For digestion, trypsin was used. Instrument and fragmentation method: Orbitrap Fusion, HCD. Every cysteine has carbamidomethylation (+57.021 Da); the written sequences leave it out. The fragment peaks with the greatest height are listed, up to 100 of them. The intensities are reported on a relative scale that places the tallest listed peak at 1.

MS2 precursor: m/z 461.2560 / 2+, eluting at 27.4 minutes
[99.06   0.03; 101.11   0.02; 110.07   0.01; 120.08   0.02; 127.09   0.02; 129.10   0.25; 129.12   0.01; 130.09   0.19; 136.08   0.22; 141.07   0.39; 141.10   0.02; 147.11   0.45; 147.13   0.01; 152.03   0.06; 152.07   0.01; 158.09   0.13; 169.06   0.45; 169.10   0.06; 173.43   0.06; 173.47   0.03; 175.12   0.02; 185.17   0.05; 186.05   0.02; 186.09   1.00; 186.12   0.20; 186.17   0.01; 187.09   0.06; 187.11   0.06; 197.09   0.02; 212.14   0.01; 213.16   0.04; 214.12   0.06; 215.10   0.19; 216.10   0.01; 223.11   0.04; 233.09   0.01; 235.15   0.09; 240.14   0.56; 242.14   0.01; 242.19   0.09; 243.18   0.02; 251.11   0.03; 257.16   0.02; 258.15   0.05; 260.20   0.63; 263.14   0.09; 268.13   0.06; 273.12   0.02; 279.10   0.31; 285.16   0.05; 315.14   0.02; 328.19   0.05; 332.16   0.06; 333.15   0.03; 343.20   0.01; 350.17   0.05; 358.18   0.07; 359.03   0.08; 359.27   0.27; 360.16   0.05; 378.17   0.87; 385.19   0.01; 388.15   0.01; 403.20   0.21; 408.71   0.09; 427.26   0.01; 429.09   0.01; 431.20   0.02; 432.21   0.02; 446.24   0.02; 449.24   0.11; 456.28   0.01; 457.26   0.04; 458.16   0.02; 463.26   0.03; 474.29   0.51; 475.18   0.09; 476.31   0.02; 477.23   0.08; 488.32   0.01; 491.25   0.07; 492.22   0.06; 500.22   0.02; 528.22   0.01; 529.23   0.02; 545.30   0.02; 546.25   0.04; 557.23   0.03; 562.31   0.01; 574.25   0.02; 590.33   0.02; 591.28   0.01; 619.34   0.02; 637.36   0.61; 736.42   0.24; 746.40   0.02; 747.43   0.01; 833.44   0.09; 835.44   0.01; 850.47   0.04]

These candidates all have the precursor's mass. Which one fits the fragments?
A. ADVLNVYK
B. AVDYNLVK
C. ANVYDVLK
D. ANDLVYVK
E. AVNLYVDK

Best fit: C
In terms of matched b and y ions, the counts are 2 for A, 3 for B, 9 for C, 4 for D and 4 for E.

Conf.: firm
Peak labels: 186.09 = b2, 378.17 = VYD internal, 260.20 = y2, 637.36 = y5, 474.29 = y4, 147.11 = y1, 169.06 = b2-NH3, 279.10 = YD internal, 359.27 = y3, 129.10 = y1-H2O, 736.42 = y6, 136.08 = immonium Y, 186.12 = NV-CO internal, 130.09 = y1-NH3, 215.10 = DV internal, 158.09 = a2, 235.15 = VY-CO internal, 242.19 = y2-H2O, 263.14 = VY internal, 833.44 = y7-NH3, 477.23 = VYDV internal, 491.25 = YDVL internal, 187.11 = DV-CO internal, 214.12 = NV internal, 268.13 = b3-NH3, 187.09 = b2 M+1, 185.17 = VL-CO internal, 328.19 = DVL internal, 285.16 = b3, 213.16 = VL internal, 457.26 = y4-NH3, 850.47 = y7, 251.11 = YD-CO internal, 619.34 = y5-H2O, 257.16 = a3, 101.11 = immonium K, 456.28 = y4-H2O